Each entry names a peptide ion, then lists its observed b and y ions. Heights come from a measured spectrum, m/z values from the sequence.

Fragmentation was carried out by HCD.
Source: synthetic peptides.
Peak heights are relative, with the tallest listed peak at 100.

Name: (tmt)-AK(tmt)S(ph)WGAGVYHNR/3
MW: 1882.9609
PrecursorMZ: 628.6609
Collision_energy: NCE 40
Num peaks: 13
175.119 100 y1
289.162 18 y2
295.146 2 y4 2+
301.207 33 b1
329.736 23 b2 2+
426.221 18 y3
589.284 20 y4
598.815 5 b7 2+
688.353 6 y5
745.374 24 y6
825.464 30 b3
873.433 27 y8
1059.512 15 y9

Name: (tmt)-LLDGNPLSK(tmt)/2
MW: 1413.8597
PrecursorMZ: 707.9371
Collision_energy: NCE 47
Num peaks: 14
343.254 100 b1
376.276 34 y1
456.338 31 b2
463.308 38 y2
571.365 53 b3
576.392 7 y3
628.387 9 b4
673.445 31 y4
742.430 12 b5
787.488 3 y5
839.482 3 b6
844.509 11 y6
959.536 3 y7
1072.620 1 y8

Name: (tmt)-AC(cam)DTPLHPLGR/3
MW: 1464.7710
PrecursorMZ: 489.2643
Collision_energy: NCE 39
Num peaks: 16
175.119 62 y1
221.642 2 y4 2+
232.140 10 y2
290.172 6 y5 2+
301.207 19 b1
345.224 12 y3
395.240 1 y7 2+
442.277 100 y4
461.238 19 b2
576.265 90 b3
579.336 19 y5
677.313 40 b4
692.420 7 y6
774.365 9 b5
789.473 7 y7
887.449 10 b6

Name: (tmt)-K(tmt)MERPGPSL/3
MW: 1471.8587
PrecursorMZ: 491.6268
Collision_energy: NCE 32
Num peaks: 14
132.102 40 y1
219.134 10 y2
294.218 55 b1 2+
316.187 55 y3
359.738 25 b2 2+
373.208 15 y4
424.259 60 b3 2+
470.261 100 y5
502.310 95 b4 2+
579.347 20 b6 2+
626.362 20 y6
671.389 25 b8 2+
755.405 10 y7
886.445 35 y8

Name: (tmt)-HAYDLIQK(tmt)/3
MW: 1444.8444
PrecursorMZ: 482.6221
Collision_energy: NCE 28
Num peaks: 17
252.671 5 y2 2+
301.168 2 b3 2+
309.213 5 y3 2+
358.682 77 b4 2+
367.229 5 b1
376.276 36 y1
415.224 28 b5 2+
438.266 8 b2
471.766 3 b6 2+
504.334 100 y2
601.330 5 b3
617.418 18 y3
716.357 53 b4
730.502 2 y4
829.441 46 b5
845.529 2 y5
942.525 6 b6

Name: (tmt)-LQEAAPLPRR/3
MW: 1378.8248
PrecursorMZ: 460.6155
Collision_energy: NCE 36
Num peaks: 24
175.119 50 y1
214.640 13 y3 2+
271.182 2 y4 2+
319.708 51 y5 2+
331.220 1 y2
343.254 23 b1
355.227 12 y6 2+
390.746 28 y7 2+
428.273 37 y3
455.267 4 y8 2+
471.313 43 b2
519.296 11 y9 2+
541.357 6 y4
600.355 100 b3
603.364 7 b9 2+
638.410 38 y5
671.393 67 b4
709.447 7 y6
742.430 49 b5
780.484 5 y7
839.482 1 b6
909.526 3 y8
952.567 3 b7
1037.585 1 y9

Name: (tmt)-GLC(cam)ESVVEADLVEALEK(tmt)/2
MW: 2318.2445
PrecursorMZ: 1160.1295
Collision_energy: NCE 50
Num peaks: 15
287.192 86 b1
376.276 31 y1
400.276 54 b2
505.318 12 y2
560.306 50 b3
618.402 8 y3
689.349 81 b4
776.381 100 b5
818.482 3 y5
875.449 46 b6
974.518 19 b7
1103.560 12 b8
1174.598 3 b9
1289.625 18 b10
1402.708 2 b11

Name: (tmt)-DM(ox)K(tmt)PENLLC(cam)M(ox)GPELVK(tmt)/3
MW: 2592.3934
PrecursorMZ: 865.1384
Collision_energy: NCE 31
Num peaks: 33
345.197 29 b1
376.276 100 y1
407.765 18 y5 2+
425.249 9 b3 2+
436.276 4 y6 2+
475.344 59 y2
492.233 4 b2
509.794 7 y7 2+
538.297 16 b5 2+
588.428 39 y3
589.809 12 y8 2+
595.318 29 b6 2+
651.860 68 b7 2+
708.402 87 b8 2+
717.471 10 y4
788.417 63 b9 2+
814.524 68 y5
824.436 8 y12 2+
849.490 17 b3
861.935 32 b10 2+
871.545 95 y6
890.446 25 b11 2+
1003.494 13 b13 2+
1018.580 23 y7
1075.586 4 b5
1109.570 12 b15 2+
1125.109 10 y15 2+
1178.611 36 y8
1189.629 7 b6
1291.695 9 y9
1302.713 8 b7
1415.797 10 b8
1575.828 9 b9

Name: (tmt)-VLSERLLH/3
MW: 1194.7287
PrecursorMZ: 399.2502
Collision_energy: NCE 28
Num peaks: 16
156.077 65 y1
269.161 3 y2
269.677 4 y4 2+
329.239 12 b1
382.245 2 y3
407.753 42 b5 2+
434.256 4 y7 2+
442.323 9 b2
464.295 34 b6 2+
520.837 100 b7 2+
529.355 6 b3
538.346 1 y4
658.397 5 b4
667.389 1 y5
754.421 5 y6
867.505 6 y7

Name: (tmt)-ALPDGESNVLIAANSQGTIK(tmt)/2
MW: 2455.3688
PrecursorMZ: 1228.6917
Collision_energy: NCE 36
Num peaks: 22
301.207 99 b1
376.276 63 y1
414.291 100 b2
489.360 25 y2
590.407 11 y3
626.371 76 b4
647.429 43 y4
775.488 10 y5
812.435 25 b6
862.520 23 y6
976.562 25 y7
1013.510 33 b8
1047.600 46 y8
1112.578 36 b9
1118.637 74 y9
1225.663 44 b10
1231.721 25 y10
1338.747 37 b11
1344.805 30 y11
1409.784 10 b12
1480.821 6 b13
1831.012 9 y16

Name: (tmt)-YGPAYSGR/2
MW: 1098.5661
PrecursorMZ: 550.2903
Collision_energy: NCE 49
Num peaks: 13
175.119 86 y1
232.140 20 y2
319.172 18 y3
393.234 53 b1
450.255 100 b2
482.236 15 y4
547.308 14 b3
553.273 8 y5
618.345 74 b4
650.326 16 y6
707.347 32 y7
781.408 10 b5
868.440 3 b6

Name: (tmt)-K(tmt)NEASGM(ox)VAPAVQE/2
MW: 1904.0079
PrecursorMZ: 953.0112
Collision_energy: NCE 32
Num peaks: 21
276.119 19 y2
375.187 10 y3
446.225 1 y4
543.277 49 y5
587.428 5 b1
596.823 38 b7 2+
646.358 46 b8 2+
681.876 100 b9 2+
701.471 2 b2
730.403 7 b10 2+
765.921 34 b11 2+
815.455 12 b12 2+
830.514 5 b3
879.485 3 b13 2+
901.551 4 b4
988.583 3 b5
1045.604 3 b6
1192.640 5 b7
1291.708 8 b8
1362.745 18 b9
1530.835 1 b11

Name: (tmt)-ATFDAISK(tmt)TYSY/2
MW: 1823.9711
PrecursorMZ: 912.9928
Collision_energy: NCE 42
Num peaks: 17
182.081 1 y1
269.113 2 y2
301.207 35 b1
402.255 24 b2
549.323 8 b3
646.884 6 b8 2+
664.350 100 b4
697.408 4 b9 2+
735.387 45 b5
778.940 1 b10 2+
848.472 18 b6
890.482 5 y5
935.504 9 b7
977.514 12 y6
1090.598 3 y7
1161.635 5 y8
1276.662 1 y9